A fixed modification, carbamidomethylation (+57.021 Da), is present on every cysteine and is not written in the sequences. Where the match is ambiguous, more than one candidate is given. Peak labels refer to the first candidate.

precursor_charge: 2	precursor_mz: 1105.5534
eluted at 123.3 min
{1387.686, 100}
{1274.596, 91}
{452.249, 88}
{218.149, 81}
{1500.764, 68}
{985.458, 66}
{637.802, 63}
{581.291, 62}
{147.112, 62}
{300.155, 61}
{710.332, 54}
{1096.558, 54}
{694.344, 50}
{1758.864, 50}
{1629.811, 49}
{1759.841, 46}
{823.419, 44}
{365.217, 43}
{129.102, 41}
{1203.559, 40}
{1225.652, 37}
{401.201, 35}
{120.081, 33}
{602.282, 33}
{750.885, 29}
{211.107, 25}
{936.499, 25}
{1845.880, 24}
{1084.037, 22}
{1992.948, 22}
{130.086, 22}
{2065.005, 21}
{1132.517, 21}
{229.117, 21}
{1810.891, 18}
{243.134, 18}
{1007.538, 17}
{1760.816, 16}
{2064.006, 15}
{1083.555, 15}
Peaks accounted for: Imm-F at 120.081, y1-18 at 129.102, y1-17 at 130.086, y1 at 147.112, b2-18 at 211.107, y2 at 218.149, b2 at 229.117, internal-LE at 243.134, b3 at 300.155, y3 at 365.217, b4 at 401.201, y4 at 452.249, y5 at 581.291, b11(2+) at 602.282, b12(2+) at 637.802, b13(2+) at 694.344, y6 at 710.332, b14(2+) at 750.885, y7 at 823.419, y8 at 936.499, b9 at 985.458, y9 at 1007.538, b10 at 1132.517, b11 at 1203.559, y11 at 1225.652, b12 at 1274.596, b13 at 1387.686, b14 at 1500.764, b15 at 1629.811, b16 at 1758.864, b17 at 1845.880, b18 at 1992.948
Leading candidate: [Acetyl]-SVATPSREDFAALLEESFAK
Conf.: secure
Mods: acetylation on the N-terminus
Chemical formula: C98H152N24O34
Calculated mass: 2209.0903 Da
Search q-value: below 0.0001
Neutral mass: 2209.092 Da

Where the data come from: Digestion of the proteins employed trypsin. MS instrument: Orbitrap Exploris 480 | fragmentation: HCD.